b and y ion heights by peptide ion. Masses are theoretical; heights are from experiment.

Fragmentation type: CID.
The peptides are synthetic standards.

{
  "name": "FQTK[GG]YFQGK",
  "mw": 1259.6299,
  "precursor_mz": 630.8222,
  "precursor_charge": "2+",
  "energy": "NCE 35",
  "peaks": [[985.510, 1000, "y7"], [642.325, 350, "y5"], [884.462, 310, "y6"], [276.134, 300, "b2"], [479.261, 260, "y4"], [1057.510, 200, "b7"], [493.259, 190, "y7^2"], [782.383, 140, "b5"], [929.452, 110, "b6"], [204.134, 90, "y2"], [332.193, 90, "y3"], [619.320, 80, "b4"], [377.182, 60, "b3"], [557.288, 40, "y8^2"], [1114.532, 40, "b8"], [442.735, 20, "y6^2"]]
}

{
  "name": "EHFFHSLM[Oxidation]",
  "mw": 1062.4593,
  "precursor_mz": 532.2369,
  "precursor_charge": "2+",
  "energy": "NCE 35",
  "peaks": [[797.365, 1000, "y6"], [650.297, 420, "y5"], [166.053, 380, "y1"], [467.716, 340, "y7^2"], [267.109, 320, "b2"], [898.421, 270, "b7"], [503.228, 220, "y4"], [366.169, 210, "y3"], [414.177, 200, "b3"], [698.305, 180, "b5"], [449.714, 140, "b7^2"], [279.137, 130, "y2"], [785.337, 90, "b6"], [393.172, 50, "b6^2"], [561.246, 40, "b4"], [349.656, 20, "b5^2"]]
}

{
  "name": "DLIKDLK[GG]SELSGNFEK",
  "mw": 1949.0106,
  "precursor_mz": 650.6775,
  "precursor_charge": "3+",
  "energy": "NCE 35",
  "peaks": [[681.320, 1000, "y6"], [794.404, 770, "y7"], [594.288, 470, "y5"], [1010.479, 380, "y9"], [698.408, 340, "b6"], [861.457, 310, "y14^2"], [626.812, 230, "y10^2"], [804.915, 220, "y13^2"], [229.118, 190, "b2"], [635.356, 190, "b10^2"], [923.447, 190, "y8"], [578.814, 170, "b9^2"], [678.872, 170, "b11^2"], [940.546, 130, "b7"], [342.202, 120, "b3"], [585.324, 120, "b5"], [683.354, 120, "y11^2"], [470.297, 110, "b4"], [505.743, 50, "y9^2"], [537.267, 50, "y4"], [740.868, 50, "y12^2"], [902.460, 50, "b15^2"], [423.224, 40, "y3"], [297.648, 30, "y5^2"], [837.938, 30, "b14^2"], [1027.578, 30, "b8"], [276.155, 20, "y2"], [397.706, 20, "y7^2"], [462.227, 20, "y8^2"], [514.293, 20, "b8^2"], [707.383, 20, "b12^2"], [764.404, 20, "b13^2"], [1156.621, 10, "b9"]]
}

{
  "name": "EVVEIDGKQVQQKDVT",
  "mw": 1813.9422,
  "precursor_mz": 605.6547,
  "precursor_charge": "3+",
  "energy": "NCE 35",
  "peaks": [[679.867, 1000, "y12^2"], [744.389, 885, "y13^2"], [793.923, 853, "y14^2"], [623.325, 754, "y11^2"], [848.449, 558, "b15^2"], [565.812, 246, "y10^2"], [229.118, 131, "b2"], [718.373, 131, "y6"], [798.915, 98, "b14^2"], [590.314, 82, "y5"], [549.295, 66, "b10^2"], [685.340, 66, "b6"], [457.229, 49, "b4"], [462.256, 49, "y4"], [537.301, 49, "y9^2"], [570.313, 49, "b5"], [359.690, 33, "y6^2"], [409.224, 33, "y7^2"], [499.761, 33, "b9^2"], [817.441, 33, "y7"], [328.187, 16, "b3"]]
}

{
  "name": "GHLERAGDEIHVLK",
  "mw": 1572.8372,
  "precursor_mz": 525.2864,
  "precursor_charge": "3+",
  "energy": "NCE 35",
  "peaks": [[690.386, 1000, "y12^2"], [608.297, 310, "b11^2"], [657.831, 290, "b12^2"], [633.844, 230, "y11^2"], [195.088, 150, "b2"], [714.373, 140, "b13^2"], [496.324, 120, "y4"], [418.704, 70, "b8^2"], [609.408, 60, "y5"], [738.451, 60, "y6"], [260.197, 50, "y2"], [308.172, 50, "b3"], [483.225, 50, "b9^2"], [569.322, 40, "y10^2"], [359.265, 20, "y3"], [361.191, 20, "b7^2"], [437.214, 20, "b4"], [721.374, 20, "b7"], [836.401, 20, "b8"], [1078.528, 20, "b10"], [369.729, 10, "y6^2"], [427.243, 10, "y7^2"], [539.767, 10, "b10^2"]]
}

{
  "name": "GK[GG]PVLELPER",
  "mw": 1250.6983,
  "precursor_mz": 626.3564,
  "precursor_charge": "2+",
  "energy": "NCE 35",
  "peaks": [[952.546, 1000, "y8"], [597.846, 440, "y9^2"], [300.167, 230, "b2"], [401.214, 110, "y3"], [476.777, 90, "y8^2"], [514.298, 90, "y4"], [756.425, 90, "y6"], [851.499, 90, "b7"], [643.341, 80, "y5"], [609.372, 70, "b5"], [738.414, 60, "b6"], [496.288, 40, "b4"], [855.493, 10, "y7"]]
}

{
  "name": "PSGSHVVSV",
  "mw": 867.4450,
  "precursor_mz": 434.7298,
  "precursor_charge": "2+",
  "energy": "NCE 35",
  "peaks": [[664.341, 1000, "b7"], [376.190, 950, "b8^2"], [332.674, 890, "b7^2"], [565.273, 680, "b6"], [205.118, 650, "y2"], [283.140, 520, "b6^2"], [466.204, 310, "b5"], [304.187, 180, "y3"], [771.400, 130, "y8"], [684.367, 120, "y7"], [751.373, 110, "b8"], [403.255, 100, "y4"], [185.092, 50, "b2"], [233.606, 50, "b5^2"], [540.314, 20, "y5"], [329.146, 10, "b4"]]
}

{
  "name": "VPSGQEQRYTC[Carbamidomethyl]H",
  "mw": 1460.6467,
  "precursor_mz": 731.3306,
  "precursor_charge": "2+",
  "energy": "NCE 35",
  "peaks": [[681.796, 1000, "y11^2"], [633.270, 330, "y10^2"], [598.283, 260, "b6"], [653.796, 260, "b11^2"], [589.754, 220, "y9^2"], [1306.584, 200, "b11"], [864.378, 160, "y6"], [1146.554, 160, "b10"], [1265.533, 100, "y10"], [1045.506, 90, "b9"], [316.107, 80, "y2"], [469.241, 80, "b5"], [993.421, 80, "y7"], [580.218, 60, "y4"], [882.443, 50, "b8"], [1178.501, 50, "y9"], [417.155, 40, "y3"], [341.182, 30, "b4"], [523.257, 20, "b9^2"], [573.781, 20, "b10^2"], [736.320, 20, "y5"], [432.693, 10, "y6^2"], [561.243, 10, "y8^2"], [1121.479, 10, "y8"]]
}

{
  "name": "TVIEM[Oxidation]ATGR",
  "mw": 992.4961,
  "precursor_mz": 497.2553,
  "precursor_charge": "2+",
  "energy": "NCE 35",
  "peaks": [[793.387, 1000, "y7"], [397.197, 730, "y7^2"], [680.303, 400, "y6"], [201.123, 360, "b2"], [551.261, 220, "y5"], [232.140, 150, "y2"], [404.225, 150, "y4"], [333.188, 110, "y3"], [314.207, 100, "b3"], [443.250, 70, "b4"], [762.370, 70, "b7"], [175.119, 40, "y1"], [590.285, 40, "b5"], [661.323, 40, "b6"], [340.655, 30, "y6^2"], [446.731, 30, "y8^2"], [819.392, 20, "b8"]]
}

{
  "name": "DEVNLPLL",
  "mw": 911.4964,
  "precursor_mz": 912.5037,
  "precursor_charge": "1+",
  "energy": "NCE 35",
  "peaks": [[571.272, 1000, "b5"], [781.409, 330, "b7"], [342.239, 190, "y3"], [455.323, 90, "y4"], [668.325, 90, "b6"], [458.188, 80, "b4"], [569.366, 70, "y5"], [344.145, 50, "b3"]]
}

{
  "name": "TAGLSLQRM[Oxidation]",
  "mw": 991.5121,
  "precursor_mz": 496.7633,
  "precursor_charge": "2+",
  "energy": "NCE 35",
  "peaks": [[650.329, 1000, "y5"], [820.435, 340, "y7"], [410.721, 320, "y7^2"], [450.213, 320, "y3"], [563.297, 280, "y4"], [343.198, 250, "b4"], [230.114, 240, "b3"], [322.154, 190, "y2"], [827.473, 150, "b8"], [173.092, 130, "b2"], [166.053, 80, "y1"], [430.230, 80, "b5"], [763.413, 70, "y6"], [325.668, 60, "y5^2"], [446.239, 60, "y8^2"], [543.314, 60, "b6"], [671.372, 60, "b7"], [414.240, 30, "b8^2"], [382.210, 20, "y6^2"], [282.152, 10, "y4^2"]]
}

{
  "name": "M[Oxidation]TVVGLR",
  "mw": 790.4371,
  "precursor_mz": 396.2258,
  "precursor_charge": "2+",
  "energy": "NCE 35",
  "peaks": [[444.293, 1000, "y4"], [345.224, 667, "y3"], [543.361, 583, "y5"], [348.159, 500, "b3"], [249.090, 417, "b2"], [175.119, 167, "y1"], [447.227, 167, "b4"]]
}

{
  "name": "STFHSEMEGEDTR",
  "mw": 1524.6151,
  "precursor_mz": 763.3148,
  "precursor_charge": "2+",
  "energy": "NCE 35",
  "peaks": [[1053.415, 1000, "y9"], [1250.463, 860, "b11"], [276.167, 580, "y2"], [595.741, 550, "y10^2"], [837.341, 360, "y7"], [669.275, 350, "y11^2"], [577.258, 310, "y5"], [966.383, 310, "y8"], [949.372, 230, "b8"], [473.214, 190, "b4"], [689.289, 180, "b6"], [1190.474, 170, "y10"], [706.300, 160, "y6"], [560.246, 150, "b5"], [719.799, 140, "y12^2"], [820.329, 130, "b7"], [1135.436, 120, "b10"], [391.194, 70, "y3"], [520.236, 50, "y4"], [1006.393, 40, "b9"], [1337.543, 30, "y11"], [353.654, 20, "y6^2"], [410.668, 20, "b7^2"], [483.695, 20, "y8^2"], [676.259, 20, "b12^2"], [625.735, 10, "b11^2"], [1351.511, 10, "b12"]]
}

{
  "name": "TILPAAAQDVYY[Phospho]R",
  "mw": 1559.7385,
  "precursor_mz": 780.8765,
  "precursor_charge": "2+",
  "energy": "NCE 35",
  "peaks": [[617.269, 1000, "y10^2"], [673.811, 420, "y11^2"], [1233.530, 200, "y10"], [994.403, 80, "y7"], [1065.440, 50, "y8"], [581.212, 40, "y3"], [328.223, 30, "b3"], [567.350, 30, "b6"], [795.307, 30, "y5"], [418.149, 20, "y2"], [638.387, 20, "b7"], [680.280, 20, "y4"], [766.446, 20, "b8"], [923.366, 20, "y6"], [980.541, 20, "b10"], [1143.604, 20, "b11"], [1346.614, 20, "y11"], [1136.477, 10, "y9"]]
}